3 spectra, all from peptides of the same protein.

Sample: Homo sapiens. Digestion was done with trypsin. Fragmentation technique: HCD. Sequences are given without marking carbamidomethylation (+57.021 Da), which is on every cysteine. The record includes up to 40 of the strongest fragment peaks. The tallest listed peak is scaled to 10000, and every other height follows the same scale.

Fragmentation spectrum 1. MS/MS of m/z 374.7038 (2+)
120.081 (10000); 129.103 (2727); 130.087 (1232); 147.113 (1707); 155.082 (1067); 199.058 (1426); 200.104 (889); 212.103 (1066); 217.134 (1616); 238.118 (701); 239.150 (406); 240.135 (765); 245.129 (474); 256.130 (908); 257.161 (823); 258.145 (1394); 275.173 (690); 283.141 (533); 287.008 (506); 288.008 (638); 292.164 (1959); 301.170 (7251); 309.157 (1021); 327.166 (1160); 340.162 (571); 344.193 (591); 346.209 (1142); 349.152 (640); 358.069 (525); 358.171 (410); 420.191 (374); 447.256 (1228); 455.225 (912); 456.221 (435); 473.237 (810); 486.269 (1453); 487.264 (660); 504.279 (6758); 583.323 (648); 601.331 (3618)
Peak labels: 120.081 immonium F | 129.103 y1-H2O | 130.087 y1-NH3 | 147.113 y1 | 155.082 internal PG | 200.104 internal AQ | 217.134 a2 | 238.118 internal PGT-H2O | 245.129 b2 | 256.130 internal PGT | 257.161 y2-H2O | 258.145 y2-NH3 | 275.173 y2 | 292.164 y6-H2O²⁺ | 301.170 y6²⁺ | 327.166 internal PGTA | 346.209 y3 | 358.171 internal GTAQ | 447.256 y4 | 455.225 internal PGTAQ | 456.221 b5-H2O | 486.269 y5-H2O | 504.279 y5 | 583.323 y6-H2O | 601.331 y6
Top candidate: FPGTAQK
Confidence in the match: confident, 99%

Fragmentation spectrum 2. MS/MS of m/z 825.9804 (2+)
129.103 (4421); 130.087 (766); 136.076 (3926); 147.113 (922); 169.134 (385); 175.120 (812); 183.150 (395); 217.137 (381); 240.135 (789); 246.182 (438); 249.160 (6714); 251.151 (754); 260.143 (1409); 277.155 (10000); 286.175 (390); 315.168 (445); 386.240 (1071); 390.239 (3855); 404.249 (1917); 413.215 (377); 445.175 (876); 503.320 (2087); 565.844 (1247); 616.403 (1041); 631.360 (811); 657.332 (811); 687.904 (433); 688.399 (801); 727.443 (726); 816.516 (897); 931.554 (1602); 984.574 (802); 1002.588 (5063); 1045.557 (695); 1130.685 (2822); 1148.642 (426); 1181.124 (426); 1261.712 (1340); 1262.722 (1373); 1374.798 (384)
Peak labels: 129.103 y1-H2O | 130.087 y1-NH3 | 136.076 immonium Y | 147.113 y1 | 246.182 y2 | 249.160 a2 | 260.143 internal MK | 277.155 b2 | 315.168 internal KAD | 386.240 y4-H2O | 390.239 b3 | 404.249 y4 | 503.320 y5 | 565.844 y11²⁺ | 616.403 y6 | 631.360 y12²⁺ | 687.904 y13²⁺ | 816.516 y8 | 931.554 y9 | 984.574 y10-H2O | 1002.588 y10 | 1130.685 y11 | 1148.642 b10 | 1261.712 y12 | 1262.722 y12 isotope | 1374.798 y13
Top candidate: IYIMKADTVIVGTVK
Confidence in the match: confident, 99%

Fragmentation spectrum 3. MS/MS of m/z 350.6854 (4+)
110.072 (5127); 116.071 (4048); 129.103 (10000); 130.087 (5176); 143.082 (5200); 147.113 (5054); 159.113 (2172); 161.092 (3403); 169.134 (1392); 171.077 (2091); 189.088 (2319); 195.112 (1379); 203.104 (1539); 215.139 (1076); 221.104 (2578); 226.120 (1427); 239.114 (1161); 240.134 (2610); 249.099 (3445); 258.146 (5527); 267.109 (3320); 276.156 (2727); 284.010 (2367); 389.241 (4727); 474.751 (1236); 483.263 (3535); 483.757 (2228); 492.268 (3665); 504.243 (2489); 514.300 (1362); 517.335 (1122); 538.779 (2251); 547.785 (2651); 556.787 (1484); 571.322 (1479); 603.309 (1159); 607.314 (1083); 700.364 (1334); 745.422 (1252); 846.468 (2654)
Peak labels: 110.072 immonium H | 129.103 y1-H2O | 130.087 y1-NH3 | 147.113 y1 | 159.113 a2 | 161.092 internal ST-CO | 171.077 internal ST-H2O | 189.088 internal ST | 221.104 internal HT-H2O | 239.114 internal HT | 249.099 internal EH-H2O | 258.146 y2-H2O | 267.109 internal EH | 276.156 y2 | 389.241 y3 | 483.263 y8-H2O²⁺ | 483.757 y8-NH3²⁺ | 492.268 y8²⁺ | 517.335 y4 | 547.785 y9-H2O²⁺ | 556.787 y9²⁺ | 607.314 y10²⁺ | 700.364 prec²⁺ | 745.422 y6 | 846.468 y7
Top candidate: VSTEHTNNKIEK
Confidence in the match: confident, 99%

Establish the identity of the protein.
Tumor necrosis factor receptor superfamily member 8 (TNFRSF8, P28908).

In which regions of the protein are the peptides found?
FPGTAQK (139-145), VSTEHTNNKIEK (505-516), IYIMKADTVIVGTVK (517-531).

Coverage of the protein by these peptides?
34 of 595 residues, which is 6%.